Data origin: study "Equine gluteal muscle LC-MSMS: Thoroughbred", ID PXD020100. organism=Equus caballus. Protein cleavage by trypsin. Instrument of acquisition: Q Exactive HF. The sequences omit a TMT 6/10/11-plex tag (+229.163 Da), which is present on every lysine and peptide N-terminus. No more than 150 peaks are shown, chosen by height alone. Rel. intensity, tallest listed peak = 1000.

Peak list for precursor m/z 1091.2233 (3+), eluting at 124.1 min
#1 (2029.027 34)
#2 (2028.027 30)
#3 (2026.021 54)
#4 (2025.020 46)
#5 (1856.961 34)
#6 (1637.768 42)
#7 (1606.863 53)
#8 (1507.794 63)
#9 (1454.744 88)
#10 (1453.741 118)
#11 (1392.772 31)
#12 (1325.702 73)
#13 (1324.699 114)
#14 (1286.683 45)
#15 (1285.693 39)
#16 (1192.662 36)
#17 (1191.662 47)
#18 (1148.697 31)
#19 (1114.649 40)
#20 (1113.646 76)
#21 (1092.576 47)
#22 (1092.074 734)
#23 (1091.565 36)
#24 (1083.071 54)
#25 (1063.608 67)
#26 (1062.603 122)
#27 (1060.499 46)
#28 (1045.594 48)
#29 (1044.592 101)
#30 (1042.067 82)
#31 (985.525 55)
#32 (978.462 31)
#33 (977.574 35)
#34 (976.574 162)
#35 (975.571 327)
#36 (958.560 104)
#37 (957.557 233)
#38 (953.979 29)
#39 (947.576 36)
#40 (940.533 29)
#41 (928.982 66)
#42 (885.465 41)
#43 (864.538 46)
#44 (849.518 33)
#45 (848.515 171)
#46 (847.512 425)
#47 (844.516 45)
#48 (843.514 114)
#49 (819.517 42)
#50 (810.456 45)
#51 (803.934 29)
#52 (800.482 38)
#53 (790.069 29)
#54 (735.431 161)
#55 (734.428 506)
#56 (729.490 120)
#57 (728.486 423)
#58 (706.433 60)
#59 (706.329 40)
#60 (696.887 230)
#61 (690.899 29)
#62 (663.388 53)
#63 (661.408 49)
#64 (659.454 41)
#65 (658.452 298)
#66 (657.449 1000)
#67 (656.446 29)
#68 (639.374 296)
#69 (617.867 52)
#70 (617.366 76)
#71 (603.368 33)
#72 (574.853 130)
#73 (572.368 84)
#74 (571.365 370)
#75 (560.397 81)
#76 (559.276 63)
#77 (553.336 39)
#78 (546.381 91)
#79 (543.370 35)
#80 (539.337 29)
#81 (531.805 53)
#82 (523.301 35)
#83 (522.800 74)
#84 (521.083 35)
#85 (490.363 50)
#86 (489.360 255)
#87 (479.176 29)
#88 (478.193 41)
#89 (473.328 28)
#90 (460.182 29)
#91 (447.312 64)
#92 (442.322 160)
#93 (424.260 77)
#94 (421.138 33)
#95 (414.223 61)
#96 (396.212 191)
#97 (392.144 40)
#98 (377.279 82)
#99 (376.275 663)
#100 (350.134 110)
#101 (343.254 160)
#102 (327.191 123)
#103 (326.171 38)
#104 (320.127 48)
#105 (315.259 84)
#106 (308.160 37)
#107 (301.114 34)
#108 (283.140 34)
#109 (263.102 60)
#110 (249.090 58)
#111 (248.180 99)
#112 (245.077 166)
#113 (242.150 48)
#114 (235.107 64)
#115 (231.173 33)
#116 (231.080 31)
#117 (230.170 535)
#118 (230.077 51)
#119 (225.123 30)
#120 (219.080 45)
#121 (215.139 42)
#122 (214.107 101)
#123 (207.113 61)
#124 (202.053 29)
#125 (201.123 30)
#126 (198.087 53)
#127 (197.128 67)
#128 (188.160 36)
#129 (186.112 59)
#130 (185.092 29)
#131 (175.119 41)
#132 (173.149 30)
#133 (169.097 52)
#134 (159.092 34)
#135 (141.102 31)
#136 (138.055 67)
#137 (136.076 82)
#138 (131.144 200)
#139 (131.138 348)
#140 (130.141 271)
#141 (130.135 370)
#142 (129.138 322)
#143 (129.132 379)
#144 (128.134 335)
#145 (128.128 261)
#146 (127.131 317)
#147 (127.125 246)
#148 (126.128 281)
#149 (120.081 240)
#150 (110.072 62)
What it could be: {"IVEYLQSFDEITAM[Oxidation]TGDGVNDAPALK": 0.99}
PTMs: oxidation on M14
Precursor mass error: -7.8 ppm
Matched intensity: 73%
Bond coverage: 18 of 25
Protein match: Calcium-transporting ATPase (ATP2A1, A0A5F5PZQ9)
Species: Equus caballus
Fragment ions: imm. F at 120.081; reporter ion at 126.128; reporter ion at 127.125; reporter ion at 127.131; reporter ion at 128.128; reporter ion at 128.134; reporter ion at 129.132; reporter ion at 129.138; reporter ion at 130.135; reporter ion at 130.141; reporter ion at 131.138; reporter ion at 131.144; imm. Y at 136.076; internal AP-CO at 141.102; internal AP at 169.097; internal IT-H2O at 197.128; internal SF-CO at 207.113; internal IT at 215.139; internal AM[Oxidation] at 219.080; internal ND at 230.077; whole tag at 230.170; internal M[Oxidation]T-H2O at 231.080; whole tag isotope at 231.173; internal SF at 235.107; internal LQ at 242.150; internal DE at 245.077; internal M[Oxidation]T at 249.090; internal FD at 263.102; internal NDA at 301.114; a1 at 315.259; internal TAM[Oxidation] at 320.127; b1 at 343.254; internal SFD at 350.134; y1 at 376.275; y1 isotope at 377.279; internal FDE at 392.144; internal M[Oxidation]TGD at 421.138; b2 at 442.322; internal QSFD at 478.193; internal SFDE at 479.176; y2 at 489.360; y2 isotope at 490.363; a3 at 543.370; y3 at 560.397; b3 at 571.365; b3 isotope at 572.368; y4 at 657.449; y4 isotope at 658.452; y4 2nd isotope at 659.454; a4 at 706.433; y5 at 728.486; y5 isotope at 729.490; b4 at 734.428; b4 isotope at 735.431; a5 at 819.517; y6 at 843.514; y6 isotope at 844.516; b5 at 847.512; b5 isotope at 848.515; b5 2nd isotope at 849.518; y7-NH3 at 940.533; a6 at 947.576; y7 at 957.557; y7 isotope at 958.560; b6 at 975.571; b6 isotope at 976.574; b6 2nd isotope at 977.574; b7-H2O at 1044.592; b7-H2O isotope at 1045.594; b7 at 1062.603; b7 isotope at 1063.608; y9 at 1113.646; y9 isotope at 1114.649; b8-H2O at 1191.662; b8-H2O isotope at 1192.662; y11 at 1285.693; b9 at 1324.699; b9 isotope at 1325.702; b10 at 1453.741; b10 isotope at 1454.744